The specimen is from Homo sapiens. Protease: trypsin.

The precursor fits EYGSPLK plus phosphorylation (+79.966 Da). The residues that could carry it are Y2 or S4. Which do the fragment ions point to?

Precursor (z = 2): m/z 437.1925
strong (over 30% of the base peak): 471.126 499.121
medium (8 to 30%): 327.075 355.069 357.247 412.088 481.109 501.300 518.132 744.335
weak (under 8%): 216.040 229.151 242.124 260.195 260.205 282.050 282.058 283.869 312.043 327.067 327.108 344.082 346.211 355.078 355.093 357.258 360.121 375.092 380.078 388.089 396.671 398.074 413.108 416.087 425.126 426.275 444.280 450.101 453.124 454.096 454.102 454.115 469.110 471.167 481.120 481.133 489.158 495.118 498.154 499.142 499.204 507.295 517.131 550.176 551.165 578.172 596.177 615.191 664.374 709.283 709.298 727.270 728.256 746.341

y4 at 444.280 and y5 at 501.300 can be matched with the modification on Y2, but not with it on S4. The site turns out to be Y2: EY(+79.97)GSPLK.

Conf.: 99%
Fragment matches: 260.195 y2 +LK; 357.247 y3 +P; 444.280 y4 +S; 501.300 y5 +G; 744.335 y6 +Y(+79.97); 517.131 b4; 727.270 b6 +PL; 426.275 y4-H2O; 355.069 b2-H2O; 412.088 b3-H2O; 499.121 b4-H2O; 596.177 b5-H2O; 388.089 internal-Y(+79.97)GS; 216.040 imm(Y(ph))